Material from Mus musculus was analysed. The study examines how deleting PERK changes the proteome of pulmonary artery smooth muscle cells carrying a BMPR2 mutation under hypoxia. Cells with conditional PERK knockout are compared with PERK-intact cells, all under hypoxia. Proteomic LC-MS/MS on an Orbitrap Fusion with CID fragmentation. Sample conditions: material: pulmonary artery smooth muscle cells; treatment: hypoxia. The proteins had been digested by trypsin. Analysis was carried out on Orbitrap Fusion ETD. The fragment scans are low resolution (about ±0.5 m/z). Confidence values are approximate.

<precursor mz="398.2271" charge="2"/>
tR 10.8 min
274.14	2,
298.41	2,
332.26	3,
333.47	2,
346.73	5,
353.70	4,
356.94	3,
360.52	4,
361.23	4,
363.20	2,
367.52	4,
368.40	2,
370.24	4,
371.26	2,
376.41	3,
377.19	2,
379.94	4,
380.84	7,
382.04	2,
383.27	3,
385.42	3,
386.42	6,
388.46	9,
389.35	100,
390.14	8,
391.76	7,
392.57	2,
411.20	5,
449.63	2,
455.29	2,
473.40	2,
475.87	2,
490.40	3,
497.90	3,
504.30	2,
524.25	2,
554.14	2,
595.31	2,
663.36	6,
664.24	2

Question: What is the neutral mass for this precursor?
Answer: The calculation (m/z − 1.00728) × 2 returns 794.440 Da.

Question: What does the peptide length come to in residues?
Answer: Residues: 7.

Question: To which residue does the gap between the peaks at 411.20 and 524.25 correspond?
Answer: They sit 113.05 apart, and that matches leucine or isoleucine (L/I) (residue mass 113.08).

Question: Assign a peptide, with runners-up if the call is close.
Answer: {"EAALHVR": "almost certain"}

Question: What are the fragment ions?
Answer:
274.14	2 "unassigned",
298.41	2 "unassigned",
332.26	3 "unassigned",
333.47	2 "unassigned",
346.73	5 "unassigned",
353.70	4 "unassigned",
356.94	3 "unassigned",
360.52	4 "unassigned",
361.23	4 "unassigned",
363.20	2 "unassigned",
367.52	4 "unassigned",
368.40	2 "unassigned",
370.24	4 "unassigned",
371.26	2 "unassigned",
376.41	3 "unassigned",
377.19	2 "unassigned",
379.94	4 "unassigned",
380.84	7 "unassigned",
382.04	2 "unassigned",
383.27	3 "unassigned",
385.42	3 "unassigned",
386.42	6 "unassigned",
388.46	9 "unassigned",
389.35	100 "precursor-H2O++",
390.14	8 "unassigned",
391.76	7 "unassigned",
392.57	2 "unassigned",
411.20	5 "y3",
449.63	2 "unassigned",
455.29	2 "unassigned",
473.40	2 "unassigned",
475.87	2 "unassigned",
490.40	3 "unassigned",
497.90	3 "unassigned",
504.30	2 "b5-H2O",
524.25	2 "y4",
554.14	2 "unassigned",
595.31	2 "unassigned",
663.36	6 "unassigned",
664.24	2 "unassigned"

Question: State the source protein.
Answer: Ras-related protein Rab-34 (Rab34, Q64008), residues 23 to 29 (not unique: other genes encoding it, 1).

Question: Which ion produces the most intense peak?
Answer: m/z 389.35 = precursor-H2O++; the whole peptide after loss of water.

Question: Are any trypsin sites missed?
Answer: The peptide contains none.